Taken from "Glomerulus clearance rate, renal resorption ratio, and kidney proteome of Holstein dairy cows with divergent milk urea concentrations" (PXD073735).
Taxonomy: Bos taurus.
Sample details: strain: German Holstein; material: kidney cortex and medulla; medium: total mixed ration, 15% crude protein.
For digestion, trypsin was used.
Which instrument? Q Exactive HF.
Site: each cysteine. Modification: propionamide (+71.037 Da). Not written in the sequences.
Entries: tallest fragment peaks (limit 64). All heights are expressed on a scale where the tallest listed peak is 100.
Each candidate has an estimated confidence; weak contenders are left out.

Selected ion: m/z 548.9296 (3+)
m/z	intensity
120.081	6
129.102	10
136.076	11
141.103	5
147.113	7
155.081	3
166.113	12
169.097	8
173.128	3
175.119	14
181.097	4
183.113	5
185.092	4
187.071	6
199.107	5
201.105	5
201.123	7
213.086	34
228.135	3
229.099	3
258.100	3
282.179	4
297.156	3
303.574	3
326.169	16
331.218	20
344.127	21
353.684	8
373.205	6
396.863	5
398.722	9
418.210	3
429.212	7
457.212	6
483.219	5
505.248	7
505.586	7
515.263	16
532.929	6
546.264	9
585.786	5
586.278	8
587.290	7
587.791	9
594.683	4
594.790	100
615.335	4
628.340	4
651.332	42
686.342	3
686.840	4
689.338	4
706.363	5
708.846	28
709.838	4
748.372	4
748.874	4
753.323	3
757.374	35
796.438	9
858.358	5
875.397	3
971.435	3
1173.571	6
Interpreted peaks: y1 at 175.119 | y2 at 331.218 | y2(2+) at 166.113 | y5 at 706.363 | y5(2+) at 353.684 | y6(2+) at 418.210 | y10(2+) at 546.264 | y11(2+) at 594.790 | y12(2+) at 651.332 | y13(2+) at 708.846 | y14(2+) at 757.374 | y14(3+) at 505.248 | b2 at 229.099 | b3 at 344.127 | b4 at 457.212 | y5-NH3 at 689.338 | y7-NH3 at 875.397 | y11-H2O(2+) at 585.786 | y11-NH3(2+) at 586.278 | y14-H2O(2+) at 748.372 | a2 at 201.105 | PG internal at 155.081 | PD-CO internal at 185.092 | GE internal at 187.071 | PD internal at 213.086 | PGAA internal at 297.156 | PDL internal at 326.169 | PGAAGE internal at 483.219 | imm(Y) at 136.076 | y14(3+)+i at 505.586 | y14-H2O(2+)+i at 748.874
Best match: MPDLPGAAGEPYDRR
Assignment confidence: 99%
Modified residues: none | Chemical formula: C70H109N21O23S | Calculated monoisotopic mass: 1643.7726 Da | Precursor mass error: -3.4 ppm | Bonds covered: 9 of 14 | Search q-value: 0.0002 | Precursor neutral mass: 1643.767 Da | Residues the ladder does not order: G6-G9, P11-D13